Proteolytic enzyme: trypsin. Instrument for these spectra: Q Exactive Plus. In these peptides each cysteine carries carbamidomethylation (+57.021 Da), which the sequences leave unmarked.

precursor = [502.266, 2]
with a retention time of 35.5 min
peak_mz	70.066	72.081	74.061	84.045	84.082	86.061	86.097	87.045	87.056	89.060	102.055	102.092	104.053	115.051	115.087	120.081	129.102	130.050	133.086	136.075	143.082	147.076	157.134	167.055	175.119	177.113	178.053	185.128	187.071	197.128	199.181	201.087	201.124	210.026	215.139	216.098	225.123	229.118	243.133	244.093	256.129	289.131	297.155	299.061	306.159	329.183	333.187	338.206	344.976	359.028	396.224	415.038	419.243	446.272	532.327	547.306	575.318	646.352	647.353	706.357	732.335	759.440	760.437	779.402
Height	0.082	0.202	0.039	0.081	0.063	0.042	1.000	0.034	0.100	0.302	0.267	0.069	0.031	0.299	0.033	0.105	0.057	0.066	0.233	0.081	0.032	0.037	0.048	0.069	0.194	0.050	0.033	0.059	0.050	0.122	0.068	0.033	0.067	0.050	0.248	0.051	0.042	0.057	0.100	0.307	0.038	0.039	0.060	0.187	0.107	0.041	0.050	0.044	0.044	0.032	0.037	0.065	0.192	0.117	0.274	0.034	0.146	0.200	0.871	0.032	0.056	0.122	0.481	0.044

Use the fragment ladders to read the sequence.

Precursor record: m/z 502.266 | charge 2+ | neutral mass 1002.517 Da.

y series, C-terminal end first, starting from the mass of water plus a proton (19.018):
y1 175.119: +156.101 = R
y2 306.159: +131.040 = M
y3 419.243: +113.084 = L/I
y4 532.327: +113.084 = L/I
y5 647.353: +115.026 = D
y6 760.437: +113.084 = L/I
Interval from the last y ion to the full peptide (MH+): 243.09 = a gap that may be D + Q, or E + N, or G + W (this step gives no order)

Stepping through the b ions from the N-terminus, beginning from a proton (1.007):
b ion 115.051: +114.044 = a mass that would fit N, or G + G
b ion 244.093: +129.042 = E

Together the steps give [114.044]ELDLLMR, with each open stretch written as its mass. Leu and Ile weigh the same, so both are written L.

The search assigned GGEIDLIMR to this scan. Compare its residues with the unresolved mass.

Gap 114.044 -> GG (114.043)
The peptide's calculated mass is 1002.517 Da.

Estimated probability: 0.99
Peak annotations:
ion	m/z
immonium L/I	86.097
y5	647.353
y6	760.437
b3	244.093
b2	115.051
y4	532.327
immonium E	102.055
int EI-CO	215.139
y1	175.119
y3	419.243
y2	306.159
int EI	243.133
a2	87.056
immonium E-H2O	84.045
int ID-CO	201.124
int ID	229.118
a3	216.098
int GE	187.071
int EI-H2O	225.123
y2-NH3	289.131
immonium M	104.053